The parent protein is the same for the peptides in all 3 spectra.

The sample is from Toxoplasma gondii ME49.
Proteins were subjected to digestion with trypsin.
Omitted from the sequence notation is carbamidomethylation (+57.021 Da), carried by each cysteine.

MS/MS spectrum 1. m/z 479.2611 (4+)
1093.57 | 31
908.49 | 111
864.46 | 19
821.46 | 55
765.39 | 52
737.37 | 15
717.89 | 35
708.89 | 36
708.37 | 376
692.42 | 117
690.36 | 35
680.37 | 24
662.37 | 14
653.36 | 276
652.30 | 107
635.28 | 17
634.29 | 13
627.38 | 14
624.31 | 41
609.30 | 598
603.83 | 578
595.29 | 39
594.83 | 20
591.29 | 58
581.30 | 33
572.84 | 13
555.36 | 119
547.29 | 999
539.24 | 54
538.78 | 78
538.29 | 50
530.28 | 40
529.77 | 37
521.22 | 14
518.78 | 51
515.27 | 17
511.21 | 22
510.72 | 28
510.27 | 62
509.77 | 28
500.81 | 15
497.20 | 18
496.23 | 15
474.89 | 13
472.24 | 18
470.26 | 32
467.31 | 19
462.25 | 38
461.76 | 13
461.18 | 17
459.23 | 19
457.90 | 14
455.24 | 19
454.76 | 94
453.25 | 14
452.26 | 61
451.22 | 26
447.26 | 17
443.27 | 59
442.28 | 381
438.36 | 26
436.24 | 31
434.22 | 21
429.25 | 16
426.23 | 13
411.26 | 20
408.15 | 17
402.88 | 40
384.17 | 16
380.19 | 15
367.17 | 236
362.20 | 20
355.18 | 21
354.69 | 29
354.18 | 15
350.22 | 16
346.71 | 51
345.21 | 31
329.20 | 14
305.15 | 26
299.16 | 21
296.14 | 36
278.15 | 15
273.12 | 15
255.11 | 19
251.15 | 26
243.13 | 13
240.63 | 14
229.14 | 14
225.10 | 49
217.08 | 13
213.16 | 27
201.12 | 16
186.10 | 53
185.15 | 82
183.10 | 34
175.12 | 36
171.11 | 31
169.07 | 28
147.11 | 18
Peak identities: 175.12 y(1) +R; 442.28 y(4) +PGL; 555.36 y(5) +L; 692.42 y(6) +H; 346.71 y(6)²⁺; 908.49 y(8) +SE; 518.78 y(9)²⁺ +Q; 603.83 y(11)²⁺ +LG; 653.36 y(12)²⁺ +V; 717.89 y(13)²⁺ +E; 225.10 b(2) +HS; 367.17 b(4) +AA; 240.63 b(5)²⁺ +L; 609.30 b(6) +E; 305.15 b(6)²⁺; 708.37 b(7) +V; 354.69 b(7)²⁺; 1093.57 b(11); 547.29 b(11)²⁺; 509.77 y(9)-H2O²⁺; 510.27 y(9)-NH3²⁺; 538.29 y(10)-H2O²⁺; 594.83 y(11)-H2O²⁺; 708.89 y(13)-H2O²⁺; 462.25 b(5)-H2O; 591.29 b(6)-H2O; 690.36 b(7)-H2O; 538.78 b(11)-NH3²⁺; 581.30 a(6); 680.37 a(7); 217.08 internal SE; 243.13 internal LE; 273.12 internal GQS; 380.19 internal EHL
Matches:
1. HSAALEVLGQSEHLPGLR | confident

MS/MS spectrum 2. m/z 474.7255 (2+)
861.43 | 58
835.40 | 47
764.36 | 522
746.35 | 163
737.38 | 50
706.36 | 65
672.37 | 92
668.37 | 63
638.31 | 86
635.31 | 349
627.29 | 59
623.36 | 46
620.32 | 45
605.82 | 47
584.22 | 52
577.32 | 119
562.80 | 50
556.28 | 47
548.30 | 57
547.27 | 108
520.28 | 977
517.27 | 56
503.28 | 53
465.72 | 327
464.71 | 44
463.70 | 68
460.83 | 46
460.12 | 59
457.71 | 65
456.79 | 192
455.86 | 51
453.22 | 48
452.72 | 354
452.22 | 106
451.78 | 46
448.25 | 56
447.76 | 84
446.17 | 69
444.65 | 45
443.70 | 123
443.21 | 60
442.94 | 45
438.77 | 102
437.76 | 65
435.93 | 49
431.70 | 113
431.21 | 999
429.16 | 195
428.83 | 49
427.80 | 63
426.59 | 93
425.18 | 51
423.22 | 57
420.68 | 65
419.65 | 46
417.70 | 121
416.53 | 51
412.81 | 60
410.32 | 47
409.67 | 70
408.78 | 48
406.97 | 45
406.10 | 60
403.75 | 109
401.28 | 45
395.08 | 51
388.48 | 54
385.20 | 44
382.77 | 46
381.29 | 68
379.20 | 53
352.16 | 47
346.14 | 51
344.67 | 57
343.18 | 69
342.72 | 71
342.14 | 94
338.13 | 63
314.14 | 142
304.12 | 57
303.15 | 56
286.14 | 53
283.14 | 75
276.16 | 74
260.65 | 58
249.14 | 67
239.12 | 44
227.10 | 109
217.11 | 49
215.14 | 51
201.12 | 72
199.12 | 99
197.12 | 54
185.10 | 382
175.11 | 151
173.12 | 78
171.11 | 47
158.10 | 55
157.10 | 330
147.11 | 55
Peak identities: 276.16 y(2) +TR; 520.28 y(4) +PF; 260.65 y(4)²⁺; 635.31 y(5) +D; 764.36 y(6) +E; 431.21 y(7)²⁺ +P; 314.14 b(3) +SPE; 429.16 b(4) +D; 746.35 y(6)-H2O; 157.10 a(2); 286.14 a(3); 465.72 parent-H2O²⁺
Matches:
1. SPEDPFTR | confident

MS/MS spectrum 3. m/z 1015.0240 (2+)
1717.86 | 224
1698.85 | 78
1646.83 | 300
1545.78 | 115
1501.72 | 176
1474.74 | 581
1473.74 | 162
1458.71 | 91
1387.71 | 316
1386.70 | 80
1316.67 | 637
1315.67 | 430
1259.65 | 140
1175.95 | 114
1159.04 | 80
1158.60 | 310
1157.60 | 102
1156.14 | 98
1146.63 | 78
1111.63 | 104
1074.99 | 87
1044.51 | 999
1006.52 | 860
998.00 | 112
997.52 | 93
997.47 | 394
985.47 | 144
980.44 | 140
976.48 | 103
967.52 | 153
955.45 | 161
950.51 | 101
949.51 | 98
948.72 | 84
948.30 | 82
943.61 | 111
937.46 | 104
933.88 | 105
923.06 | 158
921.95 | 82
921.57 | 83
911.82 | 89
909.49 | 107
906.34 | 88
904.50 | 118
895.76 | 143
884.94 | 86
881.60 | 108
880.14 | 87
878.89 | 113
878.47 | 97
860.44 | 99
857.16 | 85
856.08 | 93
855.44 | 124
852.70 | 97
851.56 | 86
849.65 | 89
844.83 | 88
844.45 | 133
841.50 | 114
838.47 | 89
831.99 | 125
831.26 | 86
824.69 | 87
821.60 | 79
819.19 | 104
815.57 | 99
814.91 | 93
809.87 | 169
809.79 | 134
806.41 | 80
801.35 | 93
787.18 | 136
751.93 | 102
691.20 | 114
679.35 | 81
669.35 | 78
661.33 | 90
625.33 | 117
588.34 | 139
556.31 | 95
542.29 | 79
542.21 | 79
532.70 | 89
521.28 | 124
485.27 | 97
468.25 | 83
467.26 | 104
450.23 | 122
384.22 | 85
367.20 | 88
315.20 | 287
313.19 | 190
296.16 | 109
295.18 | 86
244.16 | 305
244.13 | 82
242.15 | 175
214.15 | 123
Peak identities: 244.16 y(2) +PK; 315.20 y(3) +A; 588.34 y(6) +SSV; 1044.51 y(10); 1157.60 y(11) +L; 1315.67 y(13) +GT; 1386.70 y(14) +A; 1473.74 y(15) +S; 242.15 b(2) +QL; 313.19 b(3) +A; 384.22 b(4) +A; 485.27 b(5) +T; 556.31 b(6) +A; 814.91 y(17)-NH3²⁺; 1698.85 y(18)-H2O; 295.18 b(3)-H2O; 296.16 b(3)-NH3; 367.20 b(4)-NH3; 467.26 b(5)-H2O; 468.25 b(5)-NH3; 625.33 b(7)-H2O; 967.52 b(11)-H2O; 214.15 a(2); 244.13 internal AAT; 1316.67 y(13) M+1
Matches:
1. QLAATASAGTLPCQASSVAPK | confident

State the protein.
Transmembrane protein (TGME49_311230, A0A125YPQ0).